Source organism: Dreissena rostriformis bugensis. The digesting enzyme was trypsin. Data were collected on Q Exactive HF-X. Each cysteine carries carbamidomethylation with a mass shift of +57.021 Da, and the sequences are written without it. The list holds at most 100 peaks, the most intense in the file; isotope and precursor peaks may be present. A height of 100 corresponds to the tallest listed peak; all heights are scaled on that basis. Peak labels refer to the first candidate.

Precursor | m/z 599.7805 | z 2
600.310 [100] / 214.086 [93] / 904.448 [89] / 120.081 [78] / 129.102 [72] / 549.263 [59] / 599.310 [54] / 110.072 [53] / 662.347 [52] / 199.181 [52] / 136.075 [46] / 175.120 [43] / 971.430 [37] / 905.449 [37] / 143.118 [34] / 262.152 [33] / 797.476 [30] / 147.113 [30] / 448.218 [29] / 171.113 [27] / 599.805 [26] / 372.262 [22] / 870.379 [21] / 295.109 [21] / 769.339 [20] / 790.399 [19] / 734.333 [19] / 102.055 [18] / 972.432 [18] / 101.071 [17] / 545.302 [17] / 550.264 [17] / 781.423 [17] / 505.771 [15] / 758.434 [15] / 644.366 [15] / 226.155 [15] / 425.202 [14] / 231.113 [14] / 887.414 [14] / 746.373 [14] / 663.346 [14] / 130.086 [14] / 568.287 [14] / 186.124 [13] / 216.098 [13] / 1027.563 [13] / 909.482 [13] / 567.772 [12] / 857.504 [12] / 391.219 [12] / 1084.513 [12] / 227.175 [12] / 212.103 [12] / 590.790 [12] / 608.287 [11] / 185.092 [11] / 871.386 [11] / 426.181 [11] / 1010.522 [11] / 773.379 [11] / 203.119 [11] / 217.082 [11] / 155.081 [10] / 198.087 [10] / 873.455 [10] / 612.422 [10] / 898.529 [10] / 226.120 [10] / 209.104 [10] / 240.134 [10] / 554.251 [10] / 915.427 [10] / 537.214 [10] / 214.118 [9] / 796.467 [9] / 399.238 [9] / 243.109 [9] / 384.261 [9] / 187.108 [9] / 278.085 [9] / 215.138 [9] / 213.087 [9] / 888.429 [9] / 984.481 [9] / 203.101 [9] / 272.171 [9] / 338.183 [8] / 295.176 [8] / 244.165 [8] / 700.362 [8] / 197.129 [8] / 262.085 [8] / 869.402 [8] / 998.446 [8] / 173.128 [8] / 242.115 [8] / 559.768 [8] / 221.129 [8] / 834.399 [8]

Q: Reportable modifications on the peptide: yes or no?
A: Modified: yes (oxidation on M2).

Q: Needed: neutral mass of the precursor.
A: Applying (m/z − 1.00728) × 2 yields 1197.546 Da.

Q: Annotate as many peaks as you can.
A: y1 at 175.12, y2 at 262.15, y4 at 448.22, y5 at 549.26, y6 at 662.35, y7 at 790.40, y8 at 904.45, b2 at 295.11, b4 at 537.21, y7-17 at 773.38, y8-17 at 887.41, b2-64 at 231.11, b6-17 at 734.33, imm Q at 101.07, imm E at 102.06, imm F at 120.08, y5 iso1 at 550.26, y6 iso1 at 663.35, y8 iso1 at 905.45

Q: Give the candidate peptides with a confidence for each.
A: FM(+15.99)NQLTGESR (very high, 99%)

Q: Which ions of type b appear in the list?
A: b2 and b4.

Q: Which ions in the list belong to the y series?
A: y1, y2, y4, y5, y6, y7 and y8.

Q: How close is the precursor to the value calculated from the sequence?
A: The theoretical value, m/z 599.7797, yields a relative error of +1.4 ppm.